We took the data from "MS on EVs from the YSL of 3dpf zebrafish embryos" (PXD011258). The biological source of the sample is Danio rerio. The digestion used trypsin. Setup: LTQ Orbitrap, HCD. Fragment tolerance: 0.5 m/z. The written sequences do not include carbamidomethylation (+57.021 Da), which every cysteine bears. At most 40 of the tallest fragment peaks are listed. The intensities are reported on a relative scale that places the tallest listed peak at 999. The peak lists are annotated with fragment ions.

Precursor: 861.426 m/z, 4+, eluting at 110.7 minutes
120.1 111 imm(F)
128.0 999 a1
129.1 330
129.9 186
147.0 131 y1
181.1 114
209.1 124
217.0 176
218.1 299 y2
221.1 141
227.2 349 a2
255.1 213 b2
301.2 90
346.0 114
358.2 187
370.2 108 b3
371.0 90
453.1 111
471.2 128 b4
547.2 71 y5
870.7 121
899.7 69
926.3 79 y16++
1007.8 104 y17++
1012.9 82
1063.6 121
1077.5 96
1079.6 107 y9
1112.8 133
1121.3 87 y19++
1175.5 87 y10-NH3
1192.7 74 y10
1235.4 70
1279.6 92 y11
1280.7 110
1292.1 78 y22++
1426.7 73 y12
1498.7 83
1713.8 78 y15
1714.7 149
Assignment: [Acetyl]-LVDTFLEDVKNLYHSEAFSINFRDAEEAK 0.85 / another sequence or form 0.15
Matched intensity: 55%; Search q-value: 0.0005; From protein: Alpha-1-antiproteinase (SERPINA1, P34955); Protein positions: 148-176; Protein's organism: Bos taurus; Precursor neutral mass: 3441.675 Da; Order not fixed by the main ion series: L1-V2, F5-E7, D8-K10, N11-L12, S15-A17, N21-D24, A25-E27